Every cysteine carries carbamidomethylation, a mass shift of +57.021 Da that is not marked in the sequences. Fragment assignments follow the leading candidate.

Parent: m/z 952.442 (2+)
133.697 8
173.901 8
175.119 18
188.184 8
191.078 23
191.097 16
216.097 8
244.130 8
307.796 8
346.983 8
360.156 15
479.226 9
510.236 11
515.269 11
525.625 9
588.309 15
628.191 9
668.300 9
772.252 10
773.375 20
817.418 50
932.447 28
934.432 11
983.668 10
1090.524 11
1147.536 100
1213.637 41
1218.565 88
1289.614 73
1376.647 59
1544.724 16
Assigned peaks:
* 175.119 = y1 +R
* 588.309 = y6
* 817.418 = y9 +GTA
* 932.447 = y10 +D
* 1090.524 = y12 +SA
* 1147.536 = y13 +G
* 1218.565 = y14 +A
* 1289.614 = y15 +A
* 1376.647 = y16 +S
* 1544.724 = y18 +PA
* 216.097 = b3 +SGA
* 360.156 = b5 +SG
* 510.236 = b7-H2O
* 668.300 = b9-H2O
Rank 1: SGASGPASAAGSADGTAGGEAVR, probability 99%
PTMs: none; Matched intensity: 70%; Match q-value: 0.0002; Measured neutral mass: 1902.869 Da

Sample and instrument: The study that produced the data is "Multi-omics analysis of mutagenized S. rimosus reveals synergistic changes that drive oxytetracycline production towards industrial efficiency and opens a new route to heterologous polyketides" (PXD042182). The sample under study is from Streptomyces rimosus subsp. rimosus. Conditions of this sample: material: cells. The proteins had been digested by trypsin. The mass spectrometer was Q Exactive HF. Multiply charged fragments may be listed at their singly charged m/z, since the data were charge-deconvoluted.